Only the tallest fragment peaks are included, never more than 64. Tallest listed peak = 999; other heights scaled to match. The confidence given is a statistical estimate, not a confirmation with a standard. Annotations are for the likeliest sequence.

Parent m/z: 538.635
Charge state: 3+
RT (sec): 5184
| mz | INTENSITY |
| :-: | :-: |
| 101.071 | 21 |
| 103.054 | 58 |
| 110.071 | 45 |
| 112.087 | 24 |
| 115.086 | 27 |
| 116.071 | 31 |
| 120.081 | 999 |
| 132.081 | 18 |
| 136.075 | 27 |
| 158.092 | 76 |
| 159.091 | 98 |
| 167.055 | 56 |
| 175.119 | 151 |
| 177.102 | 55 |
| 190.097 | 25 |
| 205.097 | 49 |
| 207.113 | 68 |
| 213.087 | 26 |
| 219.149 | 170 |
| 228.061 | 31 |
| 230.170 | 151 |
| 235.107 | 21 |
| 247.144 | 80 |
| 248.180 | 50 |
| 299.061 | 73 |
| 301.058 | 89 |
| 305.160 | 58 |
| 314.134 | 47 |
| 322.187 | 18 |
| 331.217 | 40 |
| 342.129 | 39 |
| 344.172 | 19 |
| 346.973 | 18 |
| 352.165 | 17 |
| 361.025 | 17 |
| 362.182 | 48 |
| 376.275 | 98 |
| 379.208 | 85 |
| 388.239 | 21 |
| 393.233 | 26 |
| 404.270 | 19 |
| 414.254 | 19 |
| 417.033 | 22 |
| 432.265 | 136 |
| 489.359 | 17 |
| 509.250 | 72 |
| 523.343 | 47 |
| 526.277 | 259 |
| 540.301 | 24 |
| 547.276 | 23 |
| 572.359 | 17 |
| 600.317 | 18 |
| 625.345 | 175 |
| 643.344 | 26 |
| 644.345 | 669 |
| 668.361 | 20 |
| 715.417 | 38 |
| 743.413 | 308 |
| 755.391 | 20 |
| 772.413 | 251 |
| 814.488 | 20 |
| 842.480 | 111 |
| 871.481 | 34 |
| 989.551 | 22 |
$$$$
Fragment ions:
120.081	F immonium
644.345	b4
743.413	b5
526.277	y4
772.413	y6
625.345	y5
219.149	VF-CO internal
175.119	y1
230.170	intact tag
432.265	b2
842.480	b6
379.208	y3
247.144	VF internal
158.092	y1-NH3
509.250	y4-NH3
305.160	y2-NH3
177.102	FG-CO internal
205.097	FG internal
362.182	y3-NH3
314.134	TPD internal
331.217	b1
715.417	a5
871.481	y7
213.087	PD internal
112.087	R-NH3 immonium
989.551	b7
814.488	a6
755.391	y6-NH3
414.254	b2-H2O
404.270	a2
322.187	y2
352.165	FGF internal
Proposed sequence: [TMT6plex]-TTPDVVFVFGFR
Confidence: 0.99
PTMs: a TMT 6/10/11-plex tag on the N-terminus
Chemical formula: C75[13C]4H117N16[15N]O19
Theoretical neutral mass: 1612.8816 Da
Matched intensity: 78%
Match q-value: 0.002
Organism: Oreochromis niloticus
Precursor neutral mass: 1612.883 Da
Residues whose order the peaks leave open: P3-D4

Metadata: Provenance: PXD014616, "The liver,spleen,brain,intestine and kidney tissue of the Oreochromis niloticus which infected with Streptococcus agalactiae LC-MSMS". The specimen is from Oreochromis niloticus niloticus. Sample details: fraction: 10. Digestion: trypsin. Which instrument and fragmentation? Q Exactive and HCD.